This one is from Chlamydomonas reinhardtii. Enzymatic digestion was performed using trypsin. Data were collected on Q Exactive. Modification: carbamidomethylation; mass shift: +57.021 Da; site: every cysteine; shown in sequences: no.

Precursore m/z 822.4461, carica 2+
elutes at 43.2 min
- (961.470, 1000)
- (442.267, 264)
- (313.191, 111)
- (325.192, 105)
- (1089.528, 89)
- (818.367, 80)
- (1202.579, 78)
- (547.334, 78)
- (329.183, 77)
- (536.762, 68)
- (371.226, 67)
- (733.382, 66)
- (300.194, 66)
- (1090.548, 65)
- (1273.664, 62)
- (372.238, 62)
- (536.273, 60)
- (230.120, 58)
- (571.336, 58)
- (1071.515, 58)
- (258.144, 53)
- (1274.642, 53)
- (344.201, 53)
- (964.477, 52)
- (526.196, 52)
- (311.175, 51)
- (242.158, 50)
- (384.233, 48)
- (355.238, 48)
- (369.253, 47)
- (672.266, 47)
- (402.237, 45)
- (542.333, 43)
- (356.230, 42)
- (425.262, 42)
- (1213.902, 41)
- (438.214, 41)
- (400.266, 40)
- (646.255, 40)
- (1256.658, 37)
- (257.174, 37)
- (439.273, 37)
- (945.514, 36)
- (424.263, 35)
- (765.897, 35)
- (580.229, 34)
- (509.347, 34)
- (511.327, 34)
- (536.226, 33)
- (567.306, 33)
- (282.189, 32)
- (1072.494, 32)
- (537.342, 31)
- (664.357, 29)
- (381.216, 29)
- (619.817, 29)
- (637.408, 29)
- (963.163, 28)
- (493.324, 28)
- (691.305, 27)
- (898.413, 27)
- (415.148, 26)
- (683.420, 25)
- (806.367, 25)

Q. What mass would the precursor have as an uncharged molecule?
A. 1642.878 Da, calculated as (m/z − 1.00728) × 2.

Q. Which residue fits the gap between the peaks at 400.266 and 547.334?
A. The two peaks differ by 147.068; this matches phenylalanine (F), residue mass 147.068.

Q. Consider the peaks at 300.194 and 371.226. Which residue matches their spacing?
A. They sit 71.032 apart, and that matches alanine (A) (residue mass 71.037).

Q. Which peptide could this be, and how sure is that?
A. {"ISVAALQPSDDFKPR": "almost certain"}

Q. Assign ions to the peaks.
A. y3 400.266; y4 547.334; y8 961.470; y9 1089.528; y11 1273.664; y14^2 765.897; b3 300.194; b4 371.226; b5 442.267; b7 683.420; y9-H2O 1071.515; y9-NH3 1072.494; y9-H2O^2 536.273; y9-NH3^2 536.762; b5-H2O 424.263; b6-H2O 537.342; internal-SVA 258.144; internal-SVAA 329.183; internal-PSDD 415.148

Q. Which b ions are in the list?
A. b3, b4, b5 and b7.

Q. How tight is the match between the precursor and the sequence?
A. The computed m/z is 822.4412; the error is therefore +5.9 ppm.

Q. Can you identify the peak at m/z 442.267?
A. Peak m/z 442.267 -> b5: the first 5 residues (ISVAA), charge 1+.